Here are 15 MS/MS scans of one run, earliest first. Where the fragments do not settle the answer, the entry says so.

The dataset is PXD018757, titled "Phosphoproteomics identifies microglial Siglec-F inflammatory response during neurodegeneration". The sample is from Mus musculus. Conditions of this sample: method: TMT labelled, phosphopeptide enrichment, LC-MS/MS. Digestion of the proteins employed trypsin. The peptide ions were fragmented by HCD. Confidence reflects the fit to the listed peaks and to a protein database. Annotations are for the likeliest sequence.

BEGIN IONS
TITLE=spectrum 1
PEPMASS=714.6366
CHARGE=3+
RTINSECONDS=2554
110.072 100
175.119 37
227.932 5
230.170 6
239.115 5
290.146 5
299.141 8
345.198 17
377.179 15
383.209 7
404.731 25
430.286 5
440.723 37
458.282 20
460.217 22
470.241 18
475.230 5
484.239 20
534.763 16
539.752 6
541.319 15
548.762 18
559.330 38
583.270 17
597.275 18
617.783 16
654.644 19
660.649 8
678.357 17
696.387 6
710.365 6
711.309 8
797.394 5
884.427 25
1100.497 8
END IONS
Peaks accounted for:
  175.119 y1 +R
  290.146 y2 +D
  377.179 y3 +S
  345.198 b1 +[+229.1629]-D
  458.282 b2 +L
  559.330 b3 +T
  696.387 b4 +H
  460.217 y4-CH4SO
  597.275 y5-CH4SO
  797.394 y7-CH4SO
  884.427 y8-CH4SO
  1100.497 y10-CH4SO
  541.319 b3-H2O
  383.209 b5-H3PO4²⁺
  440.723 b6-H3PO4²⁺
  484.239 b7-H3PO4²⁺
  548.762 b8-H3PO4²⁺
  430.286 a2
  239.115 int(TH)
  110.072 imm. H
  230.170 whole tag
Peptide call: [+229.1629]-DLTHS[+79.9663]DSESSLHM[+15.9949]SDR
Confidence: 95%
Calculated monoisotopic mass: 2140.8935 Da
Cleavages seen: 7 of 15
Order taken from the database: S5-M13

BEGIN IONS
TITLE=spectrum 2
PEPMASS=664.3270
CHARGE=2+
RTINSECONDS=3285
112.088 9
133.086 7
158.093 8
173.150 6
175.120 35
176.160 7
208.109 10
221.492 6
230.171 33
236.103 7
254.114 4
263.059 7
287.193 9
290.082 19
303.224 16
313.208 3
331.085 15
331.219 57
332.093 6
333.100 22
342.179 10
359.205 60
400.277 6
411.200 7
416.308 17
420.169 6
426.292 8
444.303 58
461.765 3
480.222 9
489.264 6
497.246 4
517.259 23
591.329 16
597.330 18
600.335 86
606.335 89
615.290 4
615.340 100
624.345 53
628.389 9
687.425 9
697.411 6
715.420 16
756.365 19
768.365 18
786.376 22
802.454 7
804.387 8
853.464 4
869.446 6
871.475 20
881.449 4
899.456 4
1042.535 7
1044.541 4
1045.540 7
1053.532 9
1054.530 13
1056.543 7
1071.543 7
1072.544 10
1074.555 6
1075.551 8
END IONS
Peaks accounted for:
  175.120 y1 +R
  359.205 y3 +PS
  331.219 b1 +[+229.1629]-T
  444.303 b2 +L
  628.389 b4 +PS
  715.420 b5 +S
  802.454 b6 +S
  158.093 y1-NH3
  342.179 y3-NH3
  786.376 y8-H3PO4
  899.456 y9-H3PO4
  426.292 b2-H2O
  697.411 b5-H2O
  871.475 b7-H3PO4
  303.224 a1
  416.308 a2
  687.425 a5
  615.340 precursor-H3PO4²⁺
  112.088 imm. R-NH3
  230.171 whole tag
Peptide call: [+229.1629]-TLPSSSS[+79.9663]PSR
Confidence: 98%
Calculated monoisotopic mass: 1326.6384 Da
Cleavages seen: 7 of 9
Order taken from the database: P3-S4, P8-S9

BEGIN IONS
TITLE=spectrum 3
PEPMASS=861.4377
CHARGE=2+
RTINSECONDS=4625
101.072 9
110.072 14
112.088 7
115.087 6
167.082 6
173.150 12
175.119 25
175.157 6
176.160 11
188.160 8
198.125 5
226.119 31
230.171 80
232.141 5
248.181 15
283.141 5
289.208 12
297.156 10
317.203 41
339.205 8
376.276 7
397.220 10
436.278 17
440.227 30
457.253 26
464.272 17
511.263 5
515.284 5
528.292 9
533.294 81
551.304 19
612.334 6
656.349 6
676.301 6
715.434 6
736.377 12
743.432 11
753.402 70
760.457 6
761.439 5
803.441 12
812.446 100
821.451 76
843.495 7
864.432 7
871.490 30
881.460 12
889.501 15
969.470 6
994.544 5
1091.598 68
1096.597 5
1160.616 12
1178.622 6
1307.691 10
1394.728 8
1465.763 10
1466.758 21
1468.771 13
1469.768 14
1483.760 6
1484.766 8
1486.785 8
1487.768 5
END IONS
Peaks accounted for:
  175.119 y1 +R
  232.141 y2 +G
  457.253 y4 +PQ
  528.292 y5 +A
  656.349 y7 +GA
  753.402 y8 +P
  881.460 y9 +Q
  994.544 y10 +L
  1091.598 y11 +P
  317.203 b1 +[+229.1629]-S
  464.272 b2 +F
  969.470 b6
  440.227 y4-NH3
  511.263 y5-NH3
  736.377 y8-NH3
  864.432 y9-NH3
  1160.616 y12-H3PO4
  1307.691 y13-H3PO4
  533.294 b3-H3PO4
  743.432 b5-H3PO4
  871.490 b6-H3PO4
  1096.597 b9-H3PO4
  289.208 a1
  436.278 a2
  812.446 precursor-H3PO4²⁺
  198.125 int(QP-CO)
  226.119 int(QP)
  283.141 int(QPG)
  297.156 int(APQ)
  339.205 int(PLQ)
  101.072 imm. Q
  112.088 imm. R-NH3
  230.171 whole tag
Peptide call: [+229.1629]-SFS[+79.9663]PLQPGAAPQGR
Confidence: 99%
Calculated monoisotopic mass: 1720.8501 Da
Cleavages seen: 11 of 13
Order taken from the database: G8-A9, P11-Q12

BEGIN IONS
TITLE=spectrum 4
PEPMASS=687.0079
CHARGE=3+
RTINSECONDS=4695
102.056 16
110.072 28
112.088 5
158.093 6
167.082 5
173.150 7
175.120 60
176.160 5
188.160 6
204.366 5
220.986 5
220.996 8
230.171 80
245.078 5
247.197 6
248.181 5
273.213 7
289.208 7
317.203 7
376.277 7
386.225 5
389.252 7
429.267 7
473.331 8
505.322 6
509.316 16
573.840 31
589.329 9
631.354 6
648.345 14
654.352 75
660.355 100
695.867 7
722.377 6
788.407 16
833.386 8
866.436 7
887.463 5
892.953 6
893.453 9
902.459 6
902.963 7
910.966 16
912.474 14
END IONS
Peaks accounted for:
  175.120 y1 +R
  389.252 y3 +TI
  589.329 y5 +AE
  509.316 y7²⁺ +AK[+229.1629]
  573.840 y8²⁺ +E
  631.354 y9²⁺ +D
  317.203 b1 +[+229.1629]-S
  158.093 y1-NH3
  386.225 b2-H3PO4
  722.377 b10-H3PO4²⁺
  289.208 a1
  654.352 precursor-H3PO4³⁺
  102.056 imm. E
  112.088 imm. R-NH3
  230.171 whole tag
Peptide call: [+229.1629]-SS[+79.9663]ANEDEAK[+229.1629]AETIR
Confidence: 98%
Calculated monoisotopic mass: 2058.0036 Da
Cleavages seen: 7 of 13
Order taken from the database: S2-E5, A8-K9, A10-E11, T12-I13

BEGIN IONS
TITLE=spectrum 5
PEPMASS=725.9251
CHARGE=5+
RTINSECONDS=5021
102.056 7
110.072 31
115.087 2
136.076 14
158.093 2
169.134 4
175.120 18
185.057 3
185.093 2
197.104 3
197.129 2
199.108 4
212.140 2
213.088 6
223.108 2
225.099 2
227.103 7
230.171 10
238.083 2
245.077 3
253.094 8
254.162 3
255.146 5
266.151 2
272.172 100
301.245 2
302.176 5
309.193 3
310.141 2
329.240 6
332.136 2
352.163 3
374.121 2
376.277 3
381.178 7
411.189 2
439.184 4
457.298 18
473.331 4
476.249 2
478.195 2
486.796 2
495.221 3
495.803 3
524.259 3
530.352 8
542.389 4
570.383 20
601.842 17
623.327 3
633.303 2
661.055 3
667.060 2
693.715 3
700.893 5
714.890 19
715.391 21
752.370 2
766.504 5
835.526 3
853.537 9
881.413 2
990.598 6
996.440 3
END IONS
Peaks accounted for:
  175.120 y1 +R
  272.172 y2 +P
  524.259 y4 +HD
  623.327 y5 +V
  752.370 y6 +E
  881.413 y7 +E
  996.440 y8 +D
  329.240 b1 +[+229.1629]-V
  457.298 b2 +Q
  570.383 b3 +I
  766.504 b5 +PV
  853.537 b6 +S
  990.598 b7 +H
  495.803 b7²⁺
  601.842 b9²⁺ +PD
  714.890 b11²⁺ +PE
  158.093 y1-NH3
  254.162 y2-H2O
  255.146 y2-NH3
  835.526 b6-H2O
  486.796 b7-H2O²⁺
  301.245 a1
  542.389 a3
  169.134 int(PV-CO)
  185.093 int(PD-CO)
  197.104 int(SH-CO)
  197.129 int(PV)
  199.108 int(PE-CO)
  213.088 int(PD)
  225.099 int(SH)
  227.103 int(PE)
  245.077 int(ED)
  253.094 int(HD)
  310.141 int(PDP)
  352.163 int(VHD)
  374.121 int(DEE)
  439.184 int(PDPE)
  495.221 int(EEVH)
  633.303 int(PVSHPD)
  102.056 imm. E
  110.072 imm. H
  136.076 imm. Y
  230.171 whole tag
  715.391 b11²⁺ M+1
Peptide call: [+229.1629]-VQIPVSHPDPEPVSDNEDDSY[+79.9663]DEEVHDPR
Confidence: 50%
Could also be: [+229.1629]-VQIPVSHPDPEPVS[+79.9663]DNEDDSYDEEVHDPR (confidence 30%); [+229.1629]-VQIPVSHPDPEPVSDNEDDS[+79.9663]YDEEVHDPR (confidence 20%)
Too few site-determining ions to place the modification firmly.

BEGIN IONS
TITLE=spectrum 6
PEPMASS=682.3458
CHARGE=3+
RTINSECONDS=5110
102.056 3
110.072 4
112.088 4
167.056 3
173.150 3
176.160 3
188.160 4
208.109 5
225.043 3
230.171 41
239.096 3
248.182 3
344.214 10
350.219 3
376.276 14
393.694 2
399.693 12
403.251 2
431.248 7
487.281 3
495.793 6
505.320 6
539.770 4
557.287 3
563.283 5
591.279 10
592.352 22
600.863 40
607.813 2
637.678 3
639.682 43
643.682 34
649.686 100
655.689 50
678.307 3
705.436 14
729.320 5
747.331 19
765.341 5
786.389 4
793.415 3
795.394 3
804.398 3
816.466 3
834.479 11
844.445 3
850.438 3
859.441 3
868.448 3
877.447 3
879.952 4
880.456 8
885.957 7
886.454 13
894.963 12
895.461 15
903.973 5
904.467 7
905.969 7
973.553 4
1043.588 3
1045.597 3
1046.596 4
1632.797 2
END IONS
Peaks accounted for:
  376.276 y1 +K[+229.1629]
  505.320 y2 +E
  592.352 y3 +S
  705.436 y4 +L
  834.479 y5 +E
  495.793 y6²⁺ +R
  600.863 y8²⁺ +PL
  344.214 b1 +[+229.1629]-N
  431.248 b2 +S
  591.279 b3 +C[+57.0215]
  678.307 b4 +S
  816.466 y5-H2O
  973.553 y6-NH3
  487.281 y6-NH3²⁺
  747.331 b5-H3PO4
  557.287 b8-H3PO4²⁺
  786.389 b12-H3PO4²⁺
  403.251 a2
  563.283 a3
  649.686 precursor-H3PO4³⁺
  102.056 imm. E
  112.088 imm. R-NH3
  230.171 whole tag
Peptide call: [+229.1629]-NSC[+57.0215]SS[+79.9663]PLRELSEK[+229.1629]
Confidence: 98%
Calculated monoisotopic mass: 2044.0066 Da
Cleavages seen: 11 of 12
Order taken from the database: P6-L7

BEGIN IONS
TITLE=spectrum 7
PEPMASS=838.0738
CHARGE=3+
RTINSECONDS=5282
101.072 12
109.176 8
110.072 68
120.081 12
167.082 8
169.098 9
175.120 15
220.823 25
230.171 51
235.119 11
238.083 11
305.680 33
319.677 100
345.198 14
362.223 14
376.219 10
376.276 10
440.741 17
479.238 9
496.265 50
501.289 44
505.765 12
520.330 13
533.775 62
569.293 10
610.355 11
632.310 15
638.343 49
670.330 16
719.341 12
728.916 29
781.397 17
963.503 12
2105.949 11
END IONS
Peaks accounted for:
  175.120 y1 +R
  496.265 y4 +PHS
  781.397 y7 +PST
  345.198 b1 +[+229.1629]-D
  501.289 b3 +VG
  638.343 b4 +H
  319.677 b4²⁺
  376.219 b5²⁺ +L
  440.741 b6²⁺ +E
  533.775 b8²⁺ +EG
  569.293 b9²⁺ +A
  479.238 y4-NH3
  963.503 y9-H3PO4
  632.310 b11-H2O²⁺
  610.355 a4
  235.119 int(PH)
  110.072 imm. H
  230.171 whole tag
Peptide call: [+229.1629]-DVGHLEEGASGGLLS[+79.9663]PSTPHSR
Confidence: 95%
Calculated monoisotopic mass: 2511.1958 Da
Cleavages seen: 10 of 21
Order taken from the database: V2-G3, E7-G8, S10-S15, P16-T18, P19-S21

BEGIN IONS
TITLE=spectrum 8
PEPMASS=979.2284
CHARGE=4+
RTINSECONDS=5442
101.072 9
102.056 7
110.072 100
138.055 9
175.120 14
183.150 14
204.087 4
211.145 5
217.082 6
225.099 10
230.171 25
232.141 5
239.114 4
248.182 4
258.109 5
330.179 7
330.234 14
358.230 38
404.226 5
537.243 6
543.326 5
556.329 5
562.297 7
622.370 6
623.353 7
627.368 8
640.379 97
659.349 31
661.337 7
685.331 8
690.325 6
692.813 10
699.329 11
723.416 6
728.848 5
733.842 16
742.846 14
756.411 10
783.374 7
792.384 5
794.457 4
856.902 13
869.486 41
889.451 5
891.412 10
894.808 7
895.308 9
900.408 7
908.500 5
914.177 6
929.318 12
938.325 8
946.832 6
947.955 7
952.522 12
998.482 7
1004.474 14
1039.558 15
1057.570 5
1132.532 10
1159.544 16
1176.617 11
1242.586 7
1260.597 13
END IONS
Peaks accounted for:
  175.120 y1 +R
  232.141 y2 +G
  543.326 y5 +PLT
  640.379 y6 +P
  358.230 b1 +[+229.1629]-Q
  556.329 b3 +PT
  627.368 b4 +A
  756.411 b5 +E
  1159.544 b10
  1260.597 b11 +T
  699.329 b12²⁺ +H
  742.846 b13²⁺ +S
  792.384 b14²⁺ +V
  856.902 b15²⁺ +E
  622.370 y6-H2O
  623.353 y6-NH3
  723.416 y7-H3PO4
  794.457 y8-H3PO4
  952.522 y10-H3PO4
  1039.558 y11-H3PO4
  1176.617 y12-H3PO4
  685.331 y13-H2O²⁺
  728.848 y14-H2O²⁺
  1242.586 b11-H2O
  690.325 b12-H2O²⁺
  733.842 b13-H2O²⁺
  783.374 b14-H2O²⁺
  891.412 b16-H2O²⁺
  947.955 b17-H2O²⁺
  998.482 b18-H2O²⁺
  330.234 a1
  183.150 int(PL-CO)
  211.145 int(PL)
  217.082 int(DT)
  225.099 int(HS)
  239.114 int(TH)
  258.109 int(AEG)
  101.072 imm. Q
  102.056 imm. E
  110.072 imm. H
  230.171 whole tag
Peptide call: [+229.1629]-QPTAEGSGSDTHSVESLTAQNLSLHSGTAT[+79.9663]PPLTGR
Confidence: 98%
Calculated monoisotopic mass: 3912.8694 Da
Cleavages seen: 14 of 35
Order taken from the database: P2-T3, G6-D10, S16-T30, P32-T34

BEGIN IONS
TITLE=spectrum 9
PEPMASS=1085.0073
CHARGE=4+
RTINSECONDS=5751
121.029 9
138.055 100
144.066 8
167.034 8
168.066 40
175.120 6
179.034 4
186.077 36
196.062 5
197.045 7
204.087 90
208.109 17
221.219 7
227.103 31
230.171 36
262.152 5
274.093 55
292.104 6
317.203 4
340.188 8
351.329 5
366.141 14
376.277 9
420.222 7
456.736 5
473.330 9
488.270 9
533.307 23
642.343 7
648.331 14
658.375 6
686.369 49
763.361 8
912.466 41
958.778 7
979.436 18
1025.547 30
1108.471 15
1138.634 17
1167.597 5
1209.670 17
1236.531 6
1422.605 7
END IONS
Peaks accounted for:
  175.120 y1 +R
  262.152 y2 +S
  420.222 y4 +SA
  533.307 y5 +L
  648.331 y6 +D
  763.361 y7 +D
  979.436 y9 +SE
  1108.471 y10 +E
  1236.531 y11 +Q
  1422.605 y13 +AD
  958.778 y25³⁺
  317.203 b1 +[+229.1629]-S
  488.270 b3 +NG
  686.369 b5 +PT
  912.466 b7 +PE
  1025.547 b8 +L
  1138.634 b9 +L
  1209.670 b10 +A
  658.375 a5
  340.188 int(PEL)
  230.171 whole tag
Peptide call: [+229.1629]-SNGPTPELLASS[+79.9663]PPDNK[+229.1629]SPDEATAADQESEDDLSASR
Confidence: 50%
Could also be: [+229.1629]-SNGPTPELLASSPPDNK[+229.1629]S[+79.9663]PDEATAADQESEDDLSASR (confidence 35%); [+229.1629]-SNGPTPELLASSPPDNK[+229.1629]SPDEAT[+79.9663]AADQESEDDLSASR (confidence 5%); [+229.1629]-SNGPTPELLAS[+79.9663]SPPDNK[+229.1629]SPDEATAADQESEDDLSASR (confidence 5%)
Too few site-determining ions to place the modification firmly.

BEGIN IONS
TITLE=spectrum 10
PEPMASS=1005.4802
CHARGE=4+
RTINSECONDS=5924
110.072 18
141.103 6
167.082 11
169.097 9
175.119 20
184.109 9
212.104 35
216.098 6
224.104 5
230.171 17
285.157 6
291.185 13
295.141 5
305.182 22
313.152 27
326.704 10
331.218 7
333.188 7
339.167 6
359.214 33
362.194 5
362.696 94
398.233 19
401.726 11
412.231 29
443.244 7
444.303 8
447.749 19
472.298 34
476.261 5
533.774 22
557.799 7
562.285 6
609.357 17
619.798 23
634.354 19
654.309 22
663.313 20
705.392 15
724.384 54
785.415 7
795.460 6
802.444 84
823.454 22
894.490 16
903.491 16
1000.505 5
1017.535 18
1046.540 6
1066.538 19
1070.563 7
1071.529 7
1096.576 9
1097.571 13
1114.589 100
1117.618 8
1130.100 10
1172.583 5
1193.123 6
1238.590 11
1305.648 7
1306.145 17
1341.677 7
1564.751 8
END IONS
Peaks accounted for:
  175.119 y1 +R
  333.188 y3 +SA
  634.354 y6 +STI
  705.392 y7 +A
  802.444 y8 +P
  401.726 y8²⁺
  903.491 y9 +T
  1017.535 y10 +N
  1114.589 y11 +P
  557.799 y11²⁺
  359.214 b1 +[+229.1629]-E
  472.298 b2 +I
  609.357 b3 +H
  305.182 b3²⁺
  724.384 b4 +D
  362.696 b4²⁺
  823.454 b5 +V
  412.231 b5²⁺
  894.490 b6 +A
  447.749 b6²⁺
  476.261 b7²⁺ +G
  1066.538 b8 +D
  533.774 b8²⁺
  562.285 b9²⁺ +G
  1238.590 b10 +D
  619.798 b10²⁺
  663.313 b11²⁺ +S
  785.415 y8-NH3
  443.244 y9-H2O²⁺
  1000.505 y10-NH3
  1096.576 y11-H2O
  1097.571 y11-NH3
  1130.100 y23-H3PO4²⁺
  654.309 b11-H2O²⁺
  1564.751 b14-H3PO4
  331.218 a1
  444.303 a2
  795.460 a5
  141.103 int(PA-CO)
  169.097 int(PA)
  184.109 int(PN-CO)
  212.104 int(PN)
  216.098 int(NT)
  285.157 int(LGN)
  295.141 int(PNT-H2O)
  313.152 int(PNT)
  110.072 imm. H
  230.171 whole tag
Peptide call: [+229.1629]-EIHDVAGDGDSLGS[+79.9663]PGPTRS[+79.9663]PSLGNVPNTPASTISAR
Confidence: 55%
Could also be: [+229.1629]-EIHDVAGDGDSLGS[+79.9663]PGPTRSPS[+79.9663]LGNVPNTPASTISAR (confidence 15%); [+229.1629]-EIHDVAGDGDS[+79.9663]LGSPGPTRS[+79.9663]PSLGNVPNTPASTISAR (confidence 10%); [+229.1629]-EIHDVAGDGDSLGS[+79.9663]PGPT[+79.9663]RSPSLGNVPNTPASTISAR (confidence 10%)
Too few site-determining ions to place the modification firmly.

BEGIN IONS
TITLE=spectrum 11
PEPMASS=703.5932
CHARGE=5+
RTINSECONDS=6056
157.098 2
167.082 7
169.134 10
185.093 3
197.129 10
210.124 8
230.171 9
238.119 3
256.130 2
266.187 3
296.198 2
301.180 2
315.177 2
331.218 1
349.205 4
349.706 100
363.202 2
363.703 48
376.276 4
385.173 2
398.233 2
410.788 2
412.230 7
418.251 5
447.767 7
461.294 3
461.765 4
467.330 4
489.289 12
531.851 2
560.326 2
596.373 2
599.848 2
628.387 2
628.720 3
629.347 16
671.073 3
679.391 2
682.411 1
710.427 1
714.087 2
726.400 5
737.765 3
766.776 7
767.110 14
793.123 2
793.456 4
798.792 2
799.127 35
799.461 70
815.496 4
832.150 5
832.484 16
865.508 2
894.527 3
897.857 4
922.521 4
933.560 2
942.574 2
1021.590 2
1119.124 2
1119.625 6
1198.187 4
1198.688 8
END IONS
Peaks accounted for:
  376.276 y1 +K[+229.1629]
  410.788 y3²⁺ +SK[+229.1629]
  467.330 y4²⁺ +L
  531.851 y5²⁺ +E
  596.373 y6²⁺ +E
  710.427 y8²⁺ +VE
  815.496 y10²⁺ +PI
  628.387 y12³⁺ +PR
  671.073 y13³⁺ +Q
  714.087 y14³⁺ +E
  737.765 y15³⁺ +A
  766.776 y16³⁺ +S
  1198.187 y17²⁺ +P
  799.127 y17³⁺
  832.150 y18³⁺ +V
  331.218 b1 +[+229.1629]-T
  418.251 b2 +S
  489.289 b3 +A
  560.326 b4 +A
  933.560 y12-NH3²⁺
  629.347 b5-H3PO4
  726.400 b6-H3PO4
  922.521 b8-H3PO4
  1021.590 b9-H3PO4
  461.294 a3
  238.119 int(PSA-H2O)
  256.130 int(PSA)
  296.198 int(PVV)
  385.173 int(PSAE)
  230.171 whole tag
  628.720 y12³⁺ M+1
  767.110 y16³⁺ M+1
  799.461 y17³⁺ M+1
  832.484 y18³⁺ M+1
  1198.688 y17²⁺ M+1
Peptide call: [+229.1629]-TSAAS[+79.9663]PPVVPSAEQPRPIVEEELSK[+229.1629]K[+229.1629]
Confidence: 99%
Calculated monoisotopic mass: 3512.9100 Da
Cleavages seen: 18 of 25
Order taken from the database: S5-V8, P15-R16, P17-I18, V19-E20, S24-K25

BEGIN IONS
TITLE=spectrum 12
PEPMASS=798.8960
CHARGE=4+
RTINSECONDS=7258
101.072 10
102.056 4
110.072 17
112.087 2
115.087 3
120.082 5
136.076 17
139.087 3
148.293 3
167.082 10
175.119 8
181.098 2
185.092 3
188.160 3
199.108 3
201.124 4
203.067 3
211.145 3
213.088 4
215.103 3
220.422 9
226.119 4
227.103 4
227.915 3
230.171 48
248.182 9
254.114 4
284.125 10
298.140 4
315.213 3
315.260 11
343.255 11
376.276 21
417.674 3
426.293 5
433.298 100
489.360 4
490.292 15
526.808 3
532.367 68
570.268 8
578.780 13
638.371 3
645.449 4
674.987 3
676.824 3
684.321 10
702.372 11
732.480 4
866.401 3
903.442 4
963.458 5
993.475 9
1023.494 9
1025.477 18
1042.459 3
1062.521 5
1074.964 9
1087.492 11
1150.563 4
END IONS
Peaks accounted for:
  376.276 y1 +K[+229.1629]
  433.298 y2 +G
  532.367 y3 +V
  645.449 y4 +L
  732.480 y5 +S
  343.255 b1 +[+229.1629]-I
  490.292 b2 +M[+15.9949]
  702.372 b4 +PD
  903.442 b6 +SN
  426.293 b2-CH4SO
  638.371 b4-CH4SO
  1087.492 b8-H3PO4
  1025.477 b17-H3PO4²⁺
  315.260 a1
  185.092 int(PD-CO)
  199.108 int(EP-CO)
  201.124 int(SL)
  203.067 int(DS)
  213.088 int(PD)
  215.103 int(VD)
  227.103 int(EP)
  284.125 int(EPG)
  298.140 int(PAE)
  102.056 imm. E
  112.087 imm. R-NH3
  230.171 whole tag
Peptide call: [+229.1629]-IM[+15.9949]PDSNDS[+79.9663]PPAEREPGEVVDSLVGK[+229.1629]
Confidence: 85%
Calculated monoisotopic mass: 3191.5463 Da
Cleavages seen: 9 of 24
Order taken from the database: P3-D4, S5-N6, D7-D20

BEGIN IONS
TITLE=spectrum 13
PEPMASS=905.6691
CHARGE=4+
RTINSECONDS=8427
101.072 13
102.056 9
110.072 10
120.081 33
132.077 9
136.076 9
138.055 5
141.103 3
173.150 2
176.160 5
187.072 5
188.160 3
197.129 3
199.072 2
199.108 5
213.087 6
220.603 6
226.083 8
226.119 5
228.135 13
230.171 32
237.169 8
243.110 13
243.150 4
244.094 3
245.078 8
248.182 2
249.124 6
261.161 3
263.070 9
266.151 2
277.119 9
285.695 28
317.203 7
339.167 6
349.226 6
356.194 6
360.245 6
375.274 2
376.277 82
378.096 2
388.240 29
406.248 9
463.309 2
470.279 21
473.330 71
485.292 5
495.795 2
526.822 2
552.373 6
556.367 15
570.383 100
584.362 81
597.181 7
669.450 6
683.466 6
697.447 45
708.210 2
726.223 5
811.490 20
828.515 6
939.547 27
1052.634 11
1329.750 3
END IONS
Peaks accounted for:
  376.277 y1 +K[+229.1629]
  473.330 y2 +P
  237.169 y2²⁺
  570.383 y3 +P
  285.695 y3²⁺
  683.466 y4 +L
  317.203 b1 +[+229.1629]-S
  388.240 b2 +A
  485.292 b3 +P
  584.362 b4 +V
  697.447 b5 +L
  811.490 b6 +N
  939.547 b7 +Q
  1052.634 b8 +I
  552.373 y3-H2O
  360.245 a2
  556.367 a4
  669.450 a5
  187.072 int(EG)
  197.129 int(PV)
  226.083 int(EN-H2O)
  228.135 int(LN)
  243.110 int(NQ)
  244.094 int(EN)
  245.078 int(DE)
  249.124 int(FE-CO)
  261.161 int(IF)
  263.070 int(DM[+15.9949])
  277.119 int(FE)
  356.194 int(LNQ)
  378.096 int(DM[+15.9949]D)
  101.072 imm. Q
  102.056 imm. E
  120.081 imm. F
  230.171 whole tag
Peptide call: [+229.1629]-SAPVLNQIFEEGES[+79.9663]DDEFDM[+15.9949]DENLPPK[+229.1629]
Confidence: 90%
Calculated monoisotopic mass: 3618.6367 Da
Cleavages seen: 12 of 26
Order taken from the database: F9-N23

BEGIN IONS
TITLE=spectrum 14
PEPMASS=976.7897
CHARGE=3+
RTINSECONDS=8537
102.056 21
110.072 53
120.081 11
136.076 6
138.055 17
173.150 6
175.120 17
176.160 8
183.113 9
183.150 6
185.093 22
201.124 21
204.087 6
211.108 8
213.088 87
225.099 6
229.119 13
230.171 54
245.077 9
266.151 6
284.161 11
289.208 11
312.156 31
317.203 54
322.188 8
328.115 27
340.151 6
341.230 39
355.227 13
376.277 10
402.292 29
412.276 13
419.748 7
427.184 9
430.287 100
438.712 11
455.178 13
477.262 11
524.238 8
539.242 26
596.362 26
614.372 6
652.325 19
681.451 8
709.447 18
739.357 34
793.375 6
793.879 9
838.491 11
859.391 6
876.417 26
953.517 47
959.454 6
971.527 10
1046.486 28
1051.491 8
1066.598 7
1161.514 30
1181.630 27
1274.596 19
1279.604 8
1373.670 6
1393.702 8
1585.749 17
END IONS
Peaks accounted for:
  175.120 y1 +R
  322.188 y2 +F
  539.242 y4 +GC[+57.0215]
  652.325 y5 +L
  739.357 y6 +S
  876.417 y7 +H
  438.712 y7²⁺
  317.203 b1 +[+229.1629]-S
  430.287 b2 +L
  1051.491 b7
  1279.604 b9 +ID
  859.391 y7-NH3
  959.454 y8-CH4SO
  1046.486 y9-CH4SO
  1161.514 y10-CH4SO
  1274.596 y11-CH4SO
  1373.670 y12-CH4SO
  1585.749 y14-CH4SO
  412.276 b2-H2O
  596.362 b4-H3PO4
  709.447 b5-H3PO4
  838.491 b6-H3PO4
  953.517 b7-H3PO4
  1066.598 b8-H3PO4
  1181.630 b9-H3PO4
  1393.702 b11-H3PO4
  289.208 a1
  402.292 a2
  183.113 int(SL-H2O)
  185.093 int(DP-CO)
  201.124 int(SL)
  213.088 int(DP)
  225.099 int(HS)
  229.119 int(DI)
  245.077 int(ED)
  312.156 int(PDV)
  328.115 int(DPD)
  427.184 int(DPDV)
  102.056 imm. E
  110.072 imm. H
  120.081 imm. F
  230.171 whole tag
Peptide call: [+229.1629]-SLPS[+79.9663]LEDIDPDVLDSM[+15.9949]HSLGC[+57.0215]FR
Confidence: 99%
Calculated monoisotopic mass: 2927.3285 Da
Cleavages seen: 10 of 22
Order taken from the database: P3-D7, I8-D9, P10-M16, G20-C21

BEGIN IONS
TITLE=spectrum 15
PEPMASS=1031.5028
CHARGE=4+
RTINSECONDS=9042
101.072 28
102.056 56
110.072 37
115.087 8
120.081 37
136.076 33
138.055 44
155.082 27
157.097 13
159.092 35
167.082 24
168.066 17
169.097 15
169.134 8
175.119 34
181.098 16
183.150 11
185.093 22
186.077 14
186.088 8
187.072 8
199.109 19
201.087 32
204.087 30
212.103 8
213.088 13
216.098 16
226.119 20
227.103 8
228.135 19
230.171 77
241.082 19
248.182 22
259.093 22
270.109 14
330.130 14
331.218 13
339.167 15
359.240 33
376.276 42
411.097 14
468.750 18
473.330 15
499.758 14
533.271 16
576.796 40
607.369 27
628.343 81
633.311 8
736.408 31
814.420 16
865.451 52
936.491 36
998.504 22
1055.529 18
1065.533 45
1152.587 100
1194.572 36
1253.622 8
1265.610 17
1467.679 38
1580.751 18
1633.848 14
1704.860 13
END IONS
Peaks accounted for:
  175.119 y1 +R
  359.240 y3 +AL
  628.343 y6 +PGD
  814.420 y7 +W
  998.504 y9 +PS
  499.758 y9²⁺
  1055.529 y10 +G
  1152.587 y11 +P
  576.796 y11²⁺
  1253.622 y12 +T
  331.218 b1 +[+229.1629]-T
  607.369 b3 +LY
  736.408 b4 +E
  865.451 b5 +E
  936.491 b6 +A
  1065.533 b7 +E
  1194.572 b8 +E
  1265.610 b9 +A
  1467.679 b11 +SD
  1580.751 b12 +I
  1633.848 y16-H3PO4
  1704.860 y17-H3PO4
  155.082 int(PG)
  157.097 int(PS-CO)
  167.082 int(PS-H2O)
  181.098 int(PT-H2O)
  185.093 int(PS)
  186.088 int(AN)
  187.072 int(DA)
  199.109 int(PT)
  201.087 int(EA)
  216.098 int(SQ)
  228.135 int(QV)
  241.082 int(EE-H2O)
  259.093 int(EE)
  270.109 int(PGD)
  330.130 int(EEA)
  339.167 int(PGPS)
  101.072 imm. Q
  102.056 imm. E
  136.076 imm. Y
  159.092 imm. W
  230.171 whole tag
Peptide call: [+229.1629]-TLYEEAEEASDISQQVANLAIS[+79.9663]PTTPGPSWPGDALR
Confidence: 80%
Could also be: [+229.1629]-TLYEEAEEASDISQQVANLAISPT[+79.9663]TPGPSWPGDALR (confidence 10%); [+229.1629]-TLYEEAEEASDISQQVANLAISPTT[+79.9663]PGPSWPGDALR (confidence 5%)
Too few site-determining ions to place the modification firmly.